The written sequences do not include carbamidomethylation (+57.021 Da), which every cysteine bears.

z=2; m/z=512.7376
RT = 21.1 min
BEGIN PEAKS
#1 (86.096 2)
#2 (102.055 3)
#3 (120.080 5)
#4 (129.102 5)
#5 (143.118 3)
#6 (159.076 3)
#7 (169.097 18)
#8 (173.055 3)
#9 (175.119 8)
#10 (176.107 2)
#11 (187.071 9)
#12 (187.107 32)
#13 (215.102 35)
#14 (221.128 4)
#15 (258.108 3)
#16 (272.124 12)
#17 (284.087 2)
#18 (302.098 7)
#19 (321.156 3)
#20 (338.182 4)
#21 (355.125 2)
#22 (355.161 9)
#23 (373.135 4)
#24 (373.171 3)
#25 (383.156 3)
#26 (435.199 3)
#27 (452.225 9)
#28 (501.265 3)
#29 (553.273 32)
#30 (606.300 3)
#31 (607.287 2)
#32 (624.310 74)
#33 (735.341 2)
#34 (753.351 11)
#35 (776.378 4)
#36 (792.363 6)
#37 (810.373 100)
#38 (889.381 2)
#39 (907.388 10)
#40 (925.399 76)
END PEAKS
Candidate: VDGEATNYR
P(correct): 0.99
Explained intensity: 88% | Cleavages seen: 8 of 8 | Measured neutral mass: 1023.461 Da
Matched peaks:
  175.119 y1
  338.182 y2
  452.225 y3
  553.273 y4
  624.310 y5
  753.351 y6
  810.373 y7
  925.399 y8
  215.102 b2
  272.124 b3
  321.156 y2-NH3
  435.199 y3-NH3
  606.300 y5-H2O
  607.287 y5-NH3
  735.341 y6-H2O
  792.363 y7-H2O
  907.388 y8-H2O
  383.156 b4-H2O
  187.107 a2
  159.076 int(GE-CO)
  173.055 int(DG)
  187.071 int(GE)
  258.108 int(GEA)
  284.087 int(DGE-H2O)
  302.098 int(DGE)
  373.135 int(DGEA)
  102.055 imm E

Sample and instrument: The material is from Prevotella intermedia ATCC 25611 = DSM 20706. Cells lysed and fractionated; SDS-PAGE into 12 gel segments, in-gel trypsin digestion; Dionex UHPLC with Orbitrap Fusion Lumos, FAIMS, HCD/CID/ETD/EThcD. Recorded for this sample: strain: ATCC 25611. Proteins were proteolysed with trypsin. Instrument of acquisition: Orbitrap Fusion Lumos.